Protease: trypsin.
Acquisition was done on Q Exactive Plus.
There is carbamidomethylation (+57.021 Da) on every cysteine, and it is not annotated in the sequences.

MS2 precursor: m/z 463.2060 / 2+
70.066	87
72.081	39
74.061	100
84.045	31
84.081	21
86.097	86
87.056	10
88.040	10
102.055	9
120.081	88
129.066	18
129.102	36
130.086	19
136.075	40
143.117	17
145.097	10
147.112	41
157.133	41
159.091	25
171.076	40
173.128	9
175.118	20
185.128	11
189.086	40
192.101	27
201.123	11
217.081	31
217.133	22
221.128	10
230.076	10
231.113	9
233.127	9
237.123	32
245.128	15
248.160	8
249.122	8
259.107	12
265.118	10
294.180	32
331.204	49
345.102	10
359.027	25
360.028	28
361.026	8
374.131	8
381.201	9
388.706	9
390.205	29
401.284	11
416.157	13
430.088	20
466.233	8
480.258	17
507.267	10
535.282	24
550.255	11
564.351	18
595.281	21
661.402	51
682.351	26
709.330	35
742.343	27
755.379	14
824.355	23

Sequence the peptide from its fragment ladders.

The precursor, m/z 463.2060 with charge state 2+, has neutral mass 924.397 Da.

y series, read from the C-terminus, starting from water plus a proton (19.018):
y1 147.112: +128.094 = K
y2 294.180: +147.068 = F
y3 480.258: +186.078 = W
y4 595.281: +115.023 = D
y5 709.330: +114.049 = N
y6 824.355: +115.025 = D
From the end of the y ladder to the whole peptide (MH+): 101.05 = T

TDNDWFK is the matched peptide, and its calculated mass is 924.398 Da.

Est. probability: 99%
Fragment annotation: 74.061: a(1); 84.081: K-NH3 immonium; 87.056: N immonium; 88.040: D immonium; 120.081: F immonium; 129.102: y(1)-H2O; 130.086: y(1)-NH3; 147.112: y(1); 159.091: W immonium; 189.086: a(2); 217.081: b(2); 294.180: y(2); 345.102: internal DND; 416.157: internal NDW; 480.258: y(3); 595.281: y(4); 709.330: y(5); 824.355: y(6)